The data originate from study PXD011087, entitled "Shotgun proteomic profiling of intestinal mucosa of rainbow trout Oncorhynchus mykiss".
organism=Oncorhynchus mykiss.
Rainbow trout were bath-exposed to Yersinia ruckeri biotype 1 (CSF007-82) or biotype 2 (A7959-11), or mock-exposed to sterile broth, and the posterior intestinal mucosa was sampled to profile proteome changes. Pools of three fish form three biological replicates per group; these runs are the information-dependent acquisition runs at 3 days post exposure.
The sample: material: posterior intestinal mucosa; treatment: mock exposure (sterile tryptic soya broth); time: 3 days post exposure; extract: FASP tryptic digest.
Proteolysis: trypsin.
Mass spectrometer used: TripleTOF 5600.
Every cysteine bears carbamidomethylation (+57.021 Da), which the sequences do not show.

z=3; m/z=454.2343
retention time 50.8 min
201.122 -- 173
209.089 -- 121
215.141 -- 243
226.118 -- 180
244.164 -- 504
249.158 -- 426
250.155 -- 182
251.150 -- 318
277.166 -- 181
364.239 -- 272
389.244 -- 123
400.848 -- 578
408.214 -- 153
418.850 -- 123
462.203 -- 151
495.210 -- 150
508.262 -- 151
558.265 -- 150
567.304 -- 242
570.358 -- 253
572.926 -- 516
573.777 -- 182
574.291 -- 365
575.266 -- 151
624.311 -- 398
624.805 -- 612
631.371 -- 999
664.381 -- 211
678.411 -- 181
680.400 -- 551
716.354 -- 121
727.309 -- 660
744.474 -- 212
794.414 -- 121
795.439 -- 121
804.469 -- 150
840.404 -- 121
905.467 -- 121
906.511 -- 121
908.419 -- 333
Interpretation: ITMDHELIFNK
Conf.: strong, 95%
Formula: C61H97N15O18S | Calculated monoisotopic mass: 1359.6857 Da | Intensity explained: 16% | Backbone bonds with an ion: 5 of 10 | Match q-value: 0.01 | Protein match: arylamine N-acetyltransferase (LOC110526592, A0A060Y3P7) | Protein positions: 48-58
Ions assigned:
mz,ion
508.26,y8^2
573.78,y9^2
624.31,y10^2
215.14,b2
727.31,b6
840.40,b7